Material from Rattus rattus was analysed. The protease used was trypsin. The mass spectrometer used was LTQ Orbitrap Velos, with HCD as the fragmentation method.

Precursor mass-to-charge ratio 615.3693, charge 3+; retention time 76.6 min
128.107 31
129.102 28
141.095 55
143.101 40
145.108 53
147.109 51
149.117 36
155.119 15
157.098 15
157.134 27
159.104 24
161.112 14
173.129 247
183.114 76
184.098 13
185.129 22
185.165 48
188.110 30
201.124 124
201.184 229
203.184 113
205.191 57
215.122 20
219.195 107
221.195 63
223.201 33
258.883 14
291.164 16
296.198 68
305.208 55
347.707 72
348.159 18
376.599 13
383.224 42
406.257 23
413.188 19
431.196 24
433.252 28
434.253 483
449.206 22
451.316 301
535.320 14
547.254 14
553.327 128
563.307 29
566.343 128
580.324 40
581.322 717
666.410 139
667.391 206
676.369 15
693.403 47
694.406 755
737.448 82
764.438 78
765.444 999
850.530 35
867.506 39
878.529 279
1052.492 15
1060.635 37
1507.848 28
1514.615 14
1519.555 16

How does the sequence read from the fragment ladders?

Precursor m/z = 615.3693, charge = 3+, neutral mass = 1843.086 Da.

y ions in order from the C-terminus, measured from water plus a proton (19.018):
y1 451.316: +432.298 = K(+304.21)
y2 566.343: +115.027 = D
y3 667.391: +101.048 = T
y5 867.506: +200.115 = a gap (could be L/I + S, or T + V, in either order)
Delta (MH+ - last y): 976.59 = an unassigned stretch

Reading from the N-terminal end, the b series starts at a proton (1.007):
b1 434.253: +433.246 = E with the terminal +304.21
b2 581.322: +147.069 = F
b3 694.406: +113.084 = L/I
b4 765.444: +71.038 = A
b5 878.529: +113.085 = L/I

Given the precursor mass, the b ion at 878.529 and the y ion at 867.506 break bonds that are 99.07 apart: V

That gives [iTRAQ8plex]-EFLALV[gap 200.115]TDK[iTRAQ8plex]; these steps do not settle the rest. L is written for L/I.

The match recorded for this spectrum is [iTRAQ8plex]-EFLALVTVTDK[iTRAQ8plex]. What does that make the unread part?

200.115 Da is TV, whose residues add up to 200.116.
Calculated mass 1843.092 Da; observed 1843.086 Da.

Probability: 0.99
Peak labels: 157.134: int LA-28 | 173.129: int VT-28 | 183.114: int VT-18 | 185.129: int LA | 201.124: int VT | 305.208: tag ion | 406.257: a1 | 434.253: b1 | 451.316: y1 | 553.327: a2 | 563.307: b2-18 | 566.343: y2 | 581.322: b2 | 666.410: a3 | 667.391: y3 | 694.406: b3 | 737.448: a4 | 765.444: b4 | 850.530: a5 | 867.506: y5 | 878.529: b5 | 1060.635: b7-18